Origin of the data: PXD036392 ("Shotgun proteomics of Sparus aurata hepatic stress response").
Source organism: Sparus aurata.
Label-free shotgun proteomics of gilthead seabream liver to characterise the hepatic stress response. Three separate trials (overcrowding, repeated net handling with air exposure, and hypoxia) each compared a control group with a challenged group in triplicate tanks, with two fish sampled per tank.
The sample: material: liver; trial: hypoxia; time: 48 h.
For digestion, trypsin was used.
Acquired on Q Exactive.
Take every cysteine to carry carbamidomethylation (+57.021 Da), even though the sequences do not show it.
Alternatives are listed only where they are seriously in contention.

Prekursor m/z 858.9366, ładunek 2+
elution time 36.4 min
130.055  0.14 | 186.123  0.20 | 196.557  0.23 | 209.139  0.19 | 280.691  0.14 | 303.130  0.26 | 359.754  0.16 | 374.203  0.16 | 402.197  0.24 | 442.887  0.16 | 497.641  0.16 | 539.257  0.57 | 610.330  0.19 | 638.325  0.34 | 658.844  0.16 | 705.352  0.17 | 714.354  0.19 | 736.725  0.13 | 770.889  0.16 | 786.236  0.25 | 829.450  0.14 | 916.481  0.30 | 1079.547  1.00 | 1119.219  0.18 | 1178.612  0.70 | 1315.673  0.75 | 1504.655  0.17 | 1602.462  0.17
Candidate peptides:
1. STNVHVYSRPGASAISA: 99%
PTMs: none; Molecular formula: C73H117N23O25; Monoisotopic mass: 1715.8591 Da; Mass error: -0.3 ppm; Cleavages seen: 8 of 16; From protein: Catalase (CAT, M9P0A8); Position in protein: 509-525
Annotated peaks: {"y11": 1079.547, "y13": 1315.673, "y12": 1178.612, "b5": 539.257, "b6": 638.325, "y10": 916.481, "b3": 303.130, "b4": 402.197, "a6": 610.330, "b14++": 714.354, "b14-H2O++": 705.352, "a4": 374.203, "b15++": 770.889, "y9": 829.450}